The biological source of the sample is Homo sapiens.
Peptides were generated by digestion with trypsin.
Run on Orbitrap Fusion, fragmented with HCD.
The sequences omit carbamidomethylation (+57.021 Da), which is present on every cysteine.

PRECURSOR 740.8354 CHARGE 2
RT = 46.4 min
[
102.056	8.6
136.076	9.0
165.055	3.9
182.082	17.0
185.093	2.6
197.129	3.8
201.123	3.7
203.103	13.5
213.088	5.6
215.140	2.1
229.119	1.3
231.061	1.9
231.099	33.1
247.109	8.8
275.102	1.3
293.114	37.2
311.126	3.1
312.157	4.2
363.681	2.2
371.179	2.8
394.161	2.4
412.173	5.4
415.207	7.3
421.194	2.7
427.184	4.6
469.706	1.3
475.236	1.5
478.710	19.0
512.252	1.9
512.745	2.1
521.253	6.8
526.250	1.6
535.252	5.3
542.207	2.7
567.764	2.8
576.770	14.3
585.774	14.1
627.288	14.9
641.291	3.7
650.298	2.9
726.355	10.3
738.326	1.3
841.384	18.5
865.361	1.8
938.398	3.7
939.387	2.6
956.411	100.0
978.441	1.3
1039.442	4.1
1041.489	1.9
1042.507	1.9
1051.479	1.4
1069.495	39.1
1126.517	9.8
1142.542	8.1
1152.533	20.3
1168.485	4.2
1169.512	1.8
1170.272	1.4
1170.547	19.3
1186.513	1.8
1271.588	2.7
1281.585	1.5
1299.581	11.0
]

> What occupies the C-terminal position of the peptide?
That is tyrosine (Y).

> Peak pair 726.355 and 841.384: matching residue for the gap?
The step is 115.029; aspartate (D) has residue mass 115.027 and matches it.

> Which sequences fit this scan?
{"SGNRPDVDDITEY": "very strong, 99%"}

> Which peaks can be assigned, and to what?
102.056: imm E, 136.076: imm Y, 182.082: y1, 185.093: int PD-CO, 197.129: int IT-H2O, 201.123: int DI-CO, 203.103: int TE-CO, 213.088: int PD, 215.140: int IT, 229.119: int DI, 231.061: int DD, 231.099: int TE, 293.114: y2-H2O, 311.126: y2, 312.157: int PDV, 363.681: b7++, 394.161: y3-H2O, 412.173: y3, 415.207: b4, 421.194: b8++, 427.184: int PDVD, 469.706: b9-H2O++, 478.710: b9++, 526.250: b10-H2O++, 535.252: b10++, 576.770: b11-H2O++, 585.774: b11++, 627.288: b6, 641.291: b12-H2O++, 650.298: b12++, 726.355: b7, 841.384: b8, 938.398: b9-H2O, 939.387: b9-NH3, 956.411: b9, 1051.479: b10-H2O, 1069.495: b10, 1142.542: a11, 1152.533: b11-H2O, 1170.547: b11, 1271.588: a12, 1281.585: b12-H2O, 1299.581: b12

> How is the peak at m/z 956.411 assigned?
The annotation at m/z 956.411 is b9, which stands for the first 9 residues (SGNRPDVDD), charge 1+.